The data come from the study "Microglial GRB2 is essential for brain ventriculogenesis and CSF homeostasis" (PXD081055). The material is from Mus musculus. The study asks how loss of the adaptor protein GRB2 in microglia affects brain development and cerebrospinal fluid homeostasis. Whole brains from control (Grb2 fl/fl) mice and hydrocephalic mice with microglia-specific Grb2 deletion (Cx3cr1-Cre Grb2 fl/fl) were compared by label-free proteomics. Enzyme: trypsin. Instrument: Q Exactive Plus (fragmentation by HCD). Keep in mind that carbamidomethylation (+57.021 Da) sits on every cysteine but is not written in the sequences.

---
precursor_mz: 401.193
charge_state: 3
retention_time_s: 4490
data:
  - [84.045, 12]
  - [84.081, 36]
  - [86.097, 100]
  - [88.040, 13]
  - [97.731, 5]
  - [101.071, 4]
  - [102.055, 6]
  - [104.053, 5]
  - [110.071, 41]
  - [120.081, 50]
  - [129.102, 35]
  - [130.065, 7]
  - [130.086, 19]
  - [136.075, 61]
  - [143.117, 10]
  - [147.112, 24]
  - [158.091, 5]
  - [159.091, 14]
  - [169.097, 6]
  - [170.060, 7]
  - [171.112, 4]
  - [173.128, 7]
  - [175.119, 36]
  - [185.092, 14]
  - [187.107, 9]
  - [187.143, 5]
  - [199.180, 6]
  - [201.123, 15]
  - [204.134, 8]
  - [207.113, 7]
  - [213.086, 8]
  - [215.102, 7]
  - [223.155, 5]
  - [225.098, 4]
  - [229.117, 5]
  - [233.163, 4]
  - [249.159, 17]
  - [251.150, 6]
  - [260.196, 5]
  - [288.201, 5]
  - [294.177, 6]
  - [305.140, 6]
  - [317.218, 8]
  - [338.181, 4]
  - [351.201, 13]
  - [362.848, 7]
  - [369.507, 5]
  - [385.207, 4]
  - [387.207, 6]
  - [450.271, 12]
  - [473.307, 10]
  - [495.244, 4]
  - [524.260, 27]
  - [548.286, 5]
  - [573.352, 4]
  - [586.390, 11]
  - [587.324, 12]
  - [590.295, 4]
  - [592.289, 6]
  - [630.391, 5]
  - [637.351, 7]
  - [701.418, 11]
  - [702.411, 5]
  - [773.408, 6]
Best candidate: DPDTWHVGFK
ID confidence: 0.99
Backbone bonds with an ion: 8 of 9
Protein: Alpha-ketoglutarate-dependent dioxygenase FTO (Fto, Q8BGW1)
Protein positions: 263-272
Residues whose order the peaks leave open: D3-T4
Peak assignments: 84.08 immonium K-NH3 | 88.04 a(1) | 110.07 immonium H | 120.08 immonium F | 129.10 y(1)-H2O | 130.09 y(1)-NH3 | 147.11 y(1) | 159.09 immonium W | 185.09 a(2) | 213.09 b(2) | 294.18 y(2) | 351.20 y(3) | 362.85 y(9)³⁺ | 387.21 y(6)²⁺ | 450.27 y(4) | 495.24 y(8)²⁺ | 524.26 internal TWHV | 587.32 y(5) | 773.41 y(6)
Probably co-isolated: VDLGVLGK [z=2] - 204.13 y(2) | 215.10 b(2) | 317.22 y(3) | 385.21 b(4) | 473.31 y(5) | 586.39 y(6) | 701.42 y(7)